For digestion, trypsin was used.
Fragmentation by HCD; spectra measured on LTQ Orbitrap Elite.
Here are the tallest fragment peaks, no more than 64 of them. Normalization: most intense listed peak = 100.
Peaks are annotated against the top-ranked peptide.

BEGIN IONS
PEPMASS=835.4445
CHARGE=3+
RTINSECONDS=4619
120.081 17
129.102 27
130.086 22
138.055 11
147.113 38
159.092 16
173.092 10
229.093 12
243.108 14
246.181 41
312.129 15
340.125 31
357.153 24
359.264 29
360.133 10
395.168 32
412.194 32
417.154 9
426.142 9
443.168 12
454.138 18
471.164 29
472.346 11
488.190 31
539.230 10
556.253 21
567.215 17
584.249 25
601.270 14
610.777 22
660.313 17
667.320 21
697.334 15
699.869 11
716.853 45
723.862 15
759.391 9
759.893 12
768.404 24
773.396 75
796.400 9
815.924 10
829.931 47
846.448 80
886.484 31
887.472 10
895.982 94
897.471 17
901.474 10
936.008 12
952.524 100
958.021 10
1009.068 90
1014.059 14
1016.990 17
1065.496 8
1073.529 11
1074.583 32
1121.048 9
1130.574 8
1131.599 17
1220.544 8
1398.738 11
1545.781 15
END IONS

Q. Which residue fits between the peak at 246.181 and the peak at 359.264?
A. The peaks are 113.083 apart, matching leucine or isoleucine (L/I) with residue mass 113.084.

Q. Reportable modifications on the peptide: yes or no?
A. Yes: carbamidomethylation on C17.

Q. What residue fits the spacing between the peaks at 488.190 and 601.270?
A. Here the gap is 113.080, a match for leucine or isoleucine (L/I) with its residue mass of 113.084.

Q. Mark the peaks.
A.
- 129.102: y1-18
- 130.086: y1-17
- 147.113: y1
- 229.093: int(NN)
- 243.108: b3
- 246.181: y2
- 340.125: b4-17
- 357.153: b4
- 359.264: y3
- 360.133: int(NNM)
- 417.154: int(GNNM)
- 471.164: b5-17
- 472.346: y4
- 488.190: b5
- 584.249: b6-17
- 601.270: b6
- 697.334: b7-17
- 699.869: y12^2+
- 759.391: b15^2+
- 759.893: y13-17^2+
- 768.404: y13^2+
- 796.400: b8-17
- 846.448: y15^2+
- 887.472: y16-17^2+
- 895.982: y16^2+
- 952.524: y17^2+
- 1009.068: y18^2+
- 1016.990: b19^2+
- 1073.529: b20^2+
- 1074.583: y19^2+
- 1121.048: b21-18^2+
- 1131.599: y20^2+
- 1398.738: y12

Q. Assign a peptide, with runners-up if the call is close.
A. AGNNMLLVGVHGPRTPC[Carbamidomethyl]EEILVK - 99%